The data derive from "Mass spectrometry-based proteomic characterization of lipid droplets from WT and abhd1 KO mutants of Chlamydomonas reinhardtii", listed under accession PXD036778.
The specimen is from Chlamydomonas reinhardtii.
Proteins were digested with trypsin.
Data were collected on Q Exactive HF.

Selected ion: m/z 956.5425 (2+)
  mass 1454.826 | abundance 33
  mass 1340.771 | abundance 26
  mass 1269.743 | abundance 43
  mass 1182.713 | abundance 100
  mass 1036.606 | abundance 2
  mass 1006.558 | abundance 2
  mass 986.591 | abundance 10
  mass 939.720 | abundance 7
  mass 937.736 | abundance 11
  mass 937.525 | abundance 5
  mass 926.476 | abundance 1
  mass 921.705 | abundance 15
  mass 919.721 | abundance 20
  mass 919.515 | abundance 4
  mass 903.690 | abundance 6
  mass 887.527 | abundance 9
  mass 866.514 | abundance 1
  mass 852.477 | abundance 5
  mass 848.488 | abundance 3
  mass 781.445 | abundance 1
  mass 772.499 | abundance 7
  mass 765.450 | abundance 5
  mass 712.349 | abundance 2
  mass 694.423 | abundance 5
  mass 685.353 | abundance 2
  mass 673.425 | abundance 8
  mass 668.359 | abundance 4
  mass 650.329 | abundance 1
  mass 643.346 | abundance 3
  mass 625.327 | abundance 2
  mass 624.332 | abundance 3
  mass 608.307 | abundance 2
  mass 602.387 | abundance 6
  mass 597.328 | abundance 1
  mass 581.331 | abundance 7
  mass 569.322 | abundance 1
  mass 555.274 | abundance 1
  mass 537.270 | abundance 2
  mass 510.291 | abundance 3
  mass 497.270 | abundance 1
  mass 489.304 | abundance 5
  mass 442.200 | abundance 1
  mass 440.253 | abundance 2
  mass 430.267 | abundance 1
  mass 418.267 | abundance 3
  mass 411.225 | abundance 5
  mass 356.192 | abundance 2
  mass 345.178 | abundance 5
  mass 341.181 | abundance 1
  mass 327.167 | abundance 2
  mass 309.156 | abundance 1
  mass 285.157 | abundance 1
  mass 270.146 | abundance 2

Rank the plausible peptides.
* STVGLNASPVVDVALATAVK | confident

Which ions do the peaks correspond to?
b3-H2O at 270.15 | GLN internal at 285.16 | b4-H2O at 327.17 | b4 at 345.18 | GLNA internal at 356.19 | PVVD internal at 411.23 | y4 at 418.27 | b5-H2O at 440.25 | y5 at 489.30 | PVVDV internal at 510.29 | b6-NH3 at 555.27 | PVVDVA internal at 581.33 | y6 at 602.39 | b7-H2O at 625.33 | b7 at 643.35 | y7 at 673.43 | y8 at 772.50 | y9 at 887.53 | y10 at 986.59 | y12 at 1182.71 | y13 at 1269.74 | y14 at 1340.77 | y15 at 1454.83

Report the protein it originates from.
Uncharacterized protein (CHLRE_01g013700v5, A8HPF4), residues 126 to 145.

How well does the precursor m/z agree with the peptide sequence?
The calculated value is m/z 956.5411, and the resulting error is +1.4 ppm.